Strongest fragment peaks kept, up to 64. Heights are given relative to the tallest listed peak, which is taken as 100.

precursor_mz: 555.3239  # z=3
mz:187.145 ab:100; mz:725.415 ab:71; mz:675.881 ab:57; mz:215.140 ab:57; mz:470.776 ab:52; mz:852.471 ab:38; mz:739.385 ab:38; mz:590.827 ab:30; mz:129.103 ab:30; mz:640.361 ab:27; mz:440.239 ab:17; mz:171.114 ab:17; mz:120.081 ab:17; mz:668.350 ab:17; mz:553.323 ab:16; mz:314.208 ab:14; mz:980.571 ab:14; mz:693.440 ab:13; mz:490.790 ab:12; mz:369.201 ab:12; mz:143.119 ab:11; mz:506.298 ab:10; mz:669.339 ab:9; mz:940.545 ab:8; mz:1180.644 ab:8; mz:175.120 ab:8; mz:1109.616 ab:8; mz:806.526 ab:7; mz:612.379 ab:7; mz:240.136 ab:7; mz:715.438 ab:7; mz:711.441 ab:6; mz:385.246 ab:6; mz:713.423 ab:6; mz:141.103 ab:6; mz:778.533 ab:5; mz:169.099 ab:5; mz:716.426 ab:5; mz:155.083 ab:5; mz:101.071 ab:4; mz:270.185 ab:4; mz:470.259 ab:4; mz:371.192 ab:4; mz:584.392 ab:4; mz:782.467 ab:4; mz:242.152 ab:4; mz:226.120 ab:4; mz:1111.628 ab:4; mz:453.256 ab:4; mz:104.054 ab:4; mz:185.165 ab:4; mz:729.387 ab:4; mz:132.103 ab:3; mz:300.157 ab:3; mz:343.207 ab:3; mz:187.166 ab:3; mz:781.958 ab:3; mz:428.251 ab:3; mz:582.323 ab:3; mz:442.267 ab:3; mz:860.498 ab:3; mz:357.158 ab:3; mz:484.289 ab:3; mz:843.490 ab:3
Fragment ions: 143.119 [int. VA-CO], 171.114 [int. VA], 175.120 [y1], 187.145 [a2], 215.140 [b2], 242.152 [int. AVA], 270.185 [int. VAV], 300.157 [int. VAE], 314.208 [b3], 369.201 [y3], 371.192 [int. AVAE], 385.246 [b4], 428.251 [int. VAEK], 440.239 [y4], 442.267 [int. AEKL], 490.790 [y9++], 553.323 [y5], 590.827 [y11++], 640.361 [y12++], 668.350 [y6], 675.881 [y13++], 725.415 [y14++], 739.385 [y7], 781.958 [y15++], 782.467 [y15++ iso1], 852.471 [y8], 980.571 [y9], 1109.616 [y10], 1111.628 [b11], 1180.644 [y11]
Best candidate: TLVAVAEKLADIAGHR
Confidence in the match: confident
Modified residues: none
Chemical formula: C73H126N22O22
Precursor mass error: +4.9 ppm
Matched intensity: 70%
Backbone bonds with an ion: 14 of 15
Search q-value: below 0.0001

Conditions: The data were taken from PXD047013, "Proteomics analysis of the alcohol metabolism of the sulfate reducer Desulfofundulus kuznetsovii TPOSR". organism=Desulfofundulus sp. TPOSR. Digested with trypsin. Instrument: Orbitrap Exploris 480; fragmentation: HCD.